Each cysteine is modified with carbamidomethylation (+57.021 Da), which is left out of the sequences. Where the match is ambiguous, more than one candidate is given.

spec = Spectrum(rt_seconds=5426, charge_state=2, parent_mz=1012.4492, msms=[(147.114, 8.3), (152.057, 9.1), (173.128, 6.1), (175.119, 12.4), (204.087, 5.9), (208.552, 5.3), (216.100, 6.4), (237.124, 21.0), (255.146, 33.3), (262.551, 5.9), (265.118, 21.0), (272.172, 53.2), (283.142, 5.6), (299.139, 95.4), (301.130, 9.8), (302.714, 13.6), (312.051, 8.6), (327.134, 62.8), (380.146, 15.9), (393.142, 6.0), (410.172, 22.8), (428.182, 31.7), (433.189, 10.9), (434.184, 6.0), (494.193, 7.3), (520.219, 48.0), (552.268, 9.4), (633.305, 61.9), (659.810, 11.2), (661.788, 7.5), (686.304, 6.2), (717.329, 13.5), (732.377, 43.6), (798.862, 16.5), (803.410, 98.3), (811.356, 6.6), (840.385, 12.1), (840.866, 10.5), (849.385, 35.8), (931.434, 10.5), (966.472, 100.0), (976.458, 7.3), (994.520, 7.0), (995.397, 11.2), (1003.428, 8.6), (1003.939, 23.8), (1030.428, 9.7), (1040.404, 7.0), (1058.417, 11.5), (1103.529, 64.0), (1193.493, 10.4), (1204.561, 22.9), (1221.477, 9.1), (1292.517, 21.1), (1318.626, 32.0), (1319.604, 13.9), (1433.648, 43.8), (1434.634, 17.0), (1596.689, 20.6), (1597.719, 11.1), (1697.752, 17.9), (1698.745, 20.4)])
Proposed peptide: no peptide assigned

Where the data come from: Species in the dataset: Caenorhabditis elegans and Homo sapiens. The proteins had been digested by trypsin. Fragment spectra were generated by HCD and measured on Q Exactive HF.